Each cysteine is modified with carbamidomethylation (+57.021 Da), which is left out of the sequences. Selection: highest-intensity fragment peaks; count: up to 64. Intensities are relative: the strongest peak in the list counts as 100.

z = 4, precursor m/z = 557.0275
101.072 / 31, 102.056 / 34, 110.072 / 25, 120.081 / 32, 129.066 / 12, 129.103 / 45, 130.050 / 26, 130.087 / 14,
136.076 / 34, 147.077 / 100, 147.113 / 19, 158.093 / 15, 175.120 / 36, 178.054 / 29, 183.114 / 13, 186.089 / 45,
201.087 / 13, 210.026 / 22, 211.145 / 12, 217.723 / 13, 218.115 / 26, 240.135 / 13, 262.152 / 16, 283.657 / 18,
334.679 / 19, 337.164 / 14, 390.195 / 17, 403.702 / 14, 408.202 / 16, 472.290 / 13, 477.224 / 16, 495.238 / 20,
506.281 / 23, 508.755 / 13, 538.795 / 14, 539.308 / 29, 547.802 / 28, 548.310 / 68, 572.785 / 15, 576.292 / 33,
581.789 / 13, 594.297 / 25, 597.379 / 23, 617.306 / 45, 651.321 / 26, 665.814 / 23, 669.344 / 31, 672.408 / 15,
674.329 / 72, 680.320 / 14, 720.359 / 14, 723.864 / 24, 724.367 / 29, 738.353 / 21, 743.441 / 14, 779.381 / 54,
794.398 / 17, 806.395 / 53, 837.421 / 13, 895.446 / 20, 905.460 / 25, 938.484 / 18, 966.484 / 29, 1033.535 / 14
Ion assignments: y11++ 674.33; b9 779.38; y6 806.40; GQ internal 186.09; y10++ 617.31; y1 175.12; immonium Y 136.08; immonium E 102.06; b7-H2O 576.29; y5 669.34; a2 101.07; y12++ iso1 724.37; b8 651.32; y7 905.46; b7 594.30; immonium H 110.07; y12++ 723.86; y4 506.28; y11-NH3++ 665.81; b6 495.24; b9++ 390.20; b6-H2O 477.22; y2 262.15; b5 408.20; y9-H2O++ 572.79; y1-NH3 158.09; y6++ 403.70; y8 1033.54; b4 337.16; AE internal 201.09; y8-NH3++ 508.76; y9++ 581.79; b2 129.07
Peptide call: AGHAASVGQVNAEQVHYLMSR
Certainty: near certain
PTMs: none
Precursor mass error: +0.1 ppm
Share of listed intensity explained: 54%
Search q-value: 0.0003
Source protein: Fe-S cluster assembly protein SufD (sufD, A0ABT6TEN9)
Location: 371-391
Observed mass: 2224.081 Da
Residues the ladder does not order: A1-G2, H3-A4, L18-M19

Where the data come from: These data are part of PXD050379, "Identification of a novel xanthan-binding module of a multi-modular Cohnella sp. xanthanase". The biological material was derived from Cohnella sp. Experimental condition: strain: 56 VKM B-36720; genome: JAZDQE000000000; material: culture supernatant (secretome); extract: in-gel tryptic digest. Proteins were digested with trypsin. MS2 spectra: HCD, acquired on Q Exactive HF.